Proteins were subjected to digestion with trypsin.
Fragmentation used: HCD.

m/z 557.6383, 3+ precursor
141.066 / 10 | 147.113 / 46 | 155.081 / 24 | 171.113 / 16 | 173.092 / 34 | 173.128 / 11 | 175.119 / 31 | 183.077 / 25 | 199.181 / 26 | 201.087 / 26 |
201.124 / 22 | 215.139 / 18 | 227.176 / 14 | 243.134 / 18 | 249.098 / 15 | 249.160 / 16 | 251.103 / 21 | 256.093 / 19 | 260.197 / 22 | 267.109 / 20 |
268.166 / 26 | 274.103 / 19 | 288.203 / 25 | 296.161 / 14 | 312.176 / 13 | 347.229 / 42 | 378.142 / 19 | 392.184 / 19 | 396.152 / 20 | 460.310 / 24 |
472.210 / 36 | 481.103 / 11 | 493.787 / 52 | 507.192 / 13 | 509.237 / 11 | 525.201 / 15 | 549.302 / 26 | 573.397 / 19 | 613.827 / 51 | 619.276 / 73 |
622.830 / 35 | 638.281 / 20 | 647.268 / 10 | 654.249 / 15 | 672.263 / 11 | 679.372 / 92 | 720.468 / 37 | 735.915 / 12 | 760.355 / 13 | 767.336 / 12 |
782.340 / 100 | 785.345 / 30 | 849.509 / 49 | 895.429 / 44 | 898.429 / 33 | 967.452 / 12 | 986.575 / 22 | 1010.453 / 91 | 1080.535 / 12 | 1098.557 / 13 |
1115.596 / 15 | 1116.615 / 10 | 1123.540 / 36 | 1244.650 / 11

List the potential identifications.
EAILEEHEFLLSLK
How sure: firm

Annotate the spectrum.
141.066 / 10 none | 147.113 / 46 y1 | 155.081 / 24 none | 171.113 / 16 none | 173.092 / 34 a2 | 173.128 / 11 none | 175.119 / 31 none | 183.077 / 25 b2-H2O | 199.181 / 26 none | 201.087 / 26 b2 |
201.124 / 22 none | 215.139 / 18 none | 227.176 / 14 none | 243.134 / 18 none | 249.098 / 15 none | 249.160 / 16 none | 251.103 / 21 none | 256.093 / 19 none | 260.197 / 22 y2 | 267.109 / 20 none |
268.166 / 26 none | 274.103 / 19 none | 288.203 / 25 none | 296.161 / 14 b3-H2O | 312.176 / 13 none | 347.229 / 42 y3 | 378.142 / 19 internal EEH-H2O | 392.184 / 19 none | 396.152 / 20 internal EEH | 460.310 / 24 y4 |
472.210 / 36 none | 481.103 / 11 none | 493.787 / 52 y8^2 | 507.192 / 13 none | 509.237 / 11 internal LEEH | 525.201 / 15 none | 549.302 / 26 y9-H2O^2 | 573.397 / 19 y5 | 613.827 / 51 y10-H2O^2 | 619.276 / 73 none |
622.830 / 35 y10^2 | 638.281 / 20 none | 647.268 / 10 none | 654.249 / 15 none | 672.263 / 11 none | 679.372 / 92 y11^2 | 720.468 / 37 y6 | 735.915 / 12 y12^2 | 760.355 / 13 none | 767.336 / 12 none |
782.340 / 100 none | 785.345 / 30 none | 849.509 / 49 y7 | 895.429 / 44 none | 898.429 / 33 none | 967.452 / 12 none | 986.575 / 22 y8 | 1010.453 / 91 none | 1080.535 / 12 none | 1098.557 / 13 none |
1115.596 / 15 none | 1116.615 / 10 none | 1123.540 / 36 none | 1244.650 / 11 y10
Likely co-fragmented peptide: IGTDYLDIYFC(cam)HR, 3+, precursor 558.26. Ions: b2 171.113, y1 175.119, y2 312.176, y3 472.210, y4 619.276, y5 782.340, y6 895.429, y7 1010.453, y8 1123.540